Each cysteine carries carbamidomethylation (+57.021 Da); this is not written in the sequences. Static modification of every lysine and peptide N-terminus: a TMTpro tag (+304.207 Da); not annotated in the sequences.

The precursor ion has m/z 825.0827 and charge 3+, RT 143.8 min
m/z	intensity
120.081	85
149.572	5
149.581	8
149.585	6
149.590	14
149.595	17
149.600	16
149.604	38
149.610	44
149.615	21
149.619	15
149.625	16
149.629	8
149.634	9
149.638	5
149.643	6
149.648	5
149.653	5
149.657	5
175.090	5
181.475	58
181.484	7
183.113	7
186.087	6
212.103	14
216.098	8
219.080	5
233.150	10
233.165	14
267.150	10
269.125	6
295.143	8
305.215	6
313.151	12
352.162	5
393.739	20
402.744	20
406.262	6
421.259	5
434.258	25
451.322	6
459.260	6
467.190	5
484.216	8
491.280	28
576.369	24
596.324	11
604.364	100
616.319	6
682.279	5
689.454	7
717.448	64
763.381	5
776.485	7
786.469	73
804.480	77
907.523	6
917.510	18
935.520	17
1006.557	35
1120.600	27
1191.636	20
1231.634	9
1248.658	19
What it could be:
* EGLLSMANAGPNTNGSQFFIT | 0.99
Modified residues: only the fixed ones; Calculated mass: 2472.2280 Da; Precursor error: -0.7 ppm; Explained intensity: 63%; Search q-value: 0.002; Precursor neutral mass: 2472.226 Da
Annotation:
| m/z | ion |
|---|---|
| 233.15 | y(2) |
| 434.26 | b(1) |
| 491.28 | b(2) |
| 604.36 | b(3) |
| 717.45 | b(4) |
| 804.48 | b(5) |
| 935.52 | b(6) |
| 1006.56 | b(7) |
| 1120.60 | b(8) |
| 1191.64 | b(9) |
| 1248.66 | b(10) |
| 786.47 | b(5)-H2O |
| 917.51 | b(6)-H2O |
| 1231.63 | b(10)-NH3 |
| 406.26 | a(1) |
| 576.37 | a(3) |
| 689.45 | a(4) |
| 776.49 | a(5) |
| 907.52 | a(6) |
| 186.09 | int AN |
| 212.10 | int PN |
| 216.10 | int NT |
| 219.08 | int SM |
| 267.15 | int FF-CO |
| 269.13 | int GPN |
| 295.14 | int FF |
| 313.15 | int PNT |
| 484.22 | int PNTNG |
| 120.08 | imm. F |
| 305.22 | tag ion |

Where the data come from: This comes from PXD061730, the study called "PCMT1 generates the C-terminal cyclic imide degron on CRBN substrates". The study covers Homo sapiens and Mus musculus. Experimental condition: run type: fraction series; material: hippocampus; tmt channels: wild type and Crbn knockout mice (4 each); fraction: 4. Protein cleavage by trypsin. Instrument and fragmentation method: Orbitrap Eclipse, HCD.